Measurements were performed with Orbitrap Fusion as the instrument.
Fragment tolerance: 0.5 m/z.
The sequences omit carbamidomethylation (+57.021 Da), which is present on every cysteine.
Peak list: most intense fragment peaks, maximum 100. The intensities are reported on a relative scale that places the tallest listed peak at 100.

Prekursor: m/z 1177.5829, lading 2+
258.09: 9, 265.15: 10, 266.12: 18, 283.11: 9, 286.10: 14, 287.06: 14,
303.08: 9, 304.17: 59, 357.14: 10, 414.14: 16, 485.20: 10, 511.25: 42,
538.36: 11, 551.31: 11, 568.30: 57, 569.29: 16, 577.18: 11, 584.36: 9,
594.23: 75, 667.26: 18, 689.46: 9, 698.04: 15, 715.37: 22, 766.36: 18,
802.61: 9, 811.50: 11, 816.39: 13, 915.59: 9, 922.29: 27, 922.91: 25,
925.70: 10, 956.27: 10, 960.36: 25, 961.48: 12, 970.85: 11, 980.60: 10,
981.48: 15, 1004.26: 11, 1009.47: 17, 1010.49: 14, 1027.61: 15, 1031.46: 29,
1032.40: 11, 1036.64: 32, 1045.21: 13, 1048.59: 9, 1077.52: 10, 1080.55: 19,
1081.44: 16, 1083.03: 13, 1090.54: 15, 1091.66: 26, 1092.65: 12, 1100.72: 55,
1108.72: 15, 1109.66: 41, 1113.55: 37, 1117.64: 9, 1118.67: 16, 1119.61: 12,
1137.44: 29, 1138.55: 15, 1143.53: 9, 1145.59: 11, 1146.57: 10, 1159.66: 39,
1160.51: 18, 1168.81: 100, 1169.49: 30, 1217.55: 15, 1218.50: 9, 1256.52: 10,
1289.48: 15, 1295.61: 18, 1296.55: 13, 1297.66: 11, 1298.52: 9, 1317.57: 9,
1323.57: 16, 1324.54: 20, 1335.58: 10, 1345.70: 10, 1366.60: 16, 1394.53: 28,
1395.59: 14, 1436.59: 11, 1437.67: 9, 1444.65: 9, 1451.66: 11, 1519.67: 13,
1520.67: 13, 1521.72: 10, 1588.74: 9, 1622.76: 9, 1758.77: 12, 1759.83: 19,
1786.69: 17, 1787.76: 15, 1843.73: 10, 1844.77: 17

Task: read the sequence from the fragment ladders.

Charge 2+ and m/z 1177.5829 put the neutral mass of the precursor at 2353.151 Da.

The y series is read from the C-terminus and starts from water plus a proton (19.018):
y2 283.11: +264.09 = a gap that could be T + Y
y3 414.14: +131.03 = M
y4 511.25: +97.11 = P
y5 568.30: +57.05 = G
y6 715.37: +147.07 = F
y7 816.39: +101.02 = T
y9 960.36: +143.97 = a gap that could be G + S
y10 1031.46: +71.10 = A
y11 1217.55: +186.09 = W
y12 1345.70: +128.15 = K/Q
y13 1444.65: +98.95 = V
y15 1588.74: +144.09 = a gap that could be G + S
How far from the last y ion to MH+? 765.42 = a gap (residues unknown)

b series from the N-terminal end, starting value H+ (1.007):
b2 304.17: +303.16 = a gap that could be F + R, or M(+15.99) + R
b4 538.36: +234.19 = a gap that could be A + Y, or F + S, or H + P, or M(+15.99) + S
b5 667.26: +128.90 = E
b6 766.36: +99.10 = V
b? 1009.47: +243.11 = a gap that could be D + K/Q, or E + N, or G + W, or R + S
b? 1137.44: +127.97 = K/Q
b? 1323.57: +186.13 = W
b? 1394.53: +70.96 = A
b? 1451.66: +57.13 = G
b? 1786.69: +335.03 = a gap (residues unknown)
b? 1843.73: +57.04 = G

b 1451.66 plus y 816.39 differs from the neutral mass plus two protons by 87.12 = S

That gives <303.16><234.19>EV<144.09>V(K/Q)WAGSTFGPM<264.09>; these steps do not settle the rest.

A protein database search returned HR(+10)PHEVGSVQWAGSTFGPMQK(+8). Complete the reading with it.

303.16 Da is HR(+10), whose residues add up to 303.168.
234.19 Da is PH, whose residues add up to 234.112.
144.09 Da is GS, whose residues add up to 144.053.
264.09 Da is QK(+8), whose residues add up to 264.168.
Peptide mass: 2353.150 Da (calculated).

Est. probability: 99%
Marked peaks: 1168.81 is precursor-H2O^2 | 304.17 is b2 | 568.30 is y5 | 1100.72 is b20^2 | 511.25 is y4 | 1036.64 is b19^2 | 1169.49 is precursor-NH3^2 | 1031.46 is y10 | 1137.44 is b10 | 1394.53 is b12 | 960.36 is y9 | 715.37 is y6 | 1295.61 is a11 | 766.36 is b6 | 266.12 is y2-NH3 | 667.26 is b5 | 1009.47 is b9 | 1786.69 is b16 | 569.29 is y5 M+1 | 414.14 is y3 | 1323.57 is b11 | 1787.76 is b16 M+1 | 1217.55 is y11 | 1138.55 is b10 M+1 | 981.48 is a9 | 1395.59 is b12 M+1 | 287.06 is b2-NH3 | 286.10 is b2-H2O | 1520.67 is b14-H2O | 816.39 is y7 | 961.48 is y9 M+1 | 1032.40 is y10 M+1 | 538.36 is b4 | 1451.66 is b13 | 1843.73 is b17 | 265.15 is y2-H2O | 1345.70 is y12 | 1444.65 is y13 | 1218.50 is y11 M+1 | 283.11 is y2 | 1622.76 is b15-NH3 | 1588.74 is y15